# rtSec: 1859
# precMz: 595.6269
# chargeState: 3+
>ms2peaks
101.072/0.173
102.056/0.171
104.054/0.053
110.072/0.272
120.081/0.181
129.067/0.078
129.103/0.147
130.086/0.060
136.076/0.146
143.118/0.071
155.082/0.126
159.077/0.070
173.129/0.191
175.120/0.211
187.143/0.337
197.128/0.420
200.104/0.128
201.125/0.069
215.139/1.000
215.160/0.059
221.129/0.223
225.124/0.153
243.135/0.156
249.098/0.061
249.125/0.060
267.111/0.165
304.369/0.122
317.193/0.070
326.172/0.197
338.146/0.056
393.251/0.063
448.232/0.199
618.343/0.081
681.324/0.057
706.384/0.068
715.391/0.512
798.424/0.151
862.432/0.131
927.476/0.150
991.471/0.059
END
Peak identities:
mz,ion
175.12,y1 +R
317.19,y3 +AA
448.23,y4 +M
618.34,y6 +GL
715.39,y7 +P
862.43,y8 +M(+15.99)
991.47,y9 +E
243.14,b2 +EL
927.48,y9-CH4SO
225.12,b2-H2O
326.17,b3-H2O
102.06,a1
215.14,a2
155.08,int(PG)
249.10,int(EH-H2O)
267.11,int(EH)
338.15,int(AEH)
104.05,imm M
110.07,imm H
Call: ELTLAEHEM(+15.99)PGLMAAR
Certainty: 99%
Alternative assignments: none found
Error: -0.5 ppm
Explained intensity: 57%
Source protein: Adenosylhomocysteinase (PCOR1329_LOCUS9639, A0ABN9Q852)
Neutral mass: 1783.859 Da
Order not fixed by the main ion series: E1-L2, T3-H7, G11-L12

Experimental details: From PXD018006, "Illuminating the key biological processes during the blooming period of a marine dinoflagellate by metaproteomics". The sample originates from Prorocentrum donghaiense. Experimental condition: material: cells (field phytoplankton); setting: coastal sea, dinoflagellate bloom area; extract: tryptic peptides, high-pH reversed-phase fraction. Proteins were cut into peptides with trypsin. Run on Q Exactive HF, fragmented with HCD.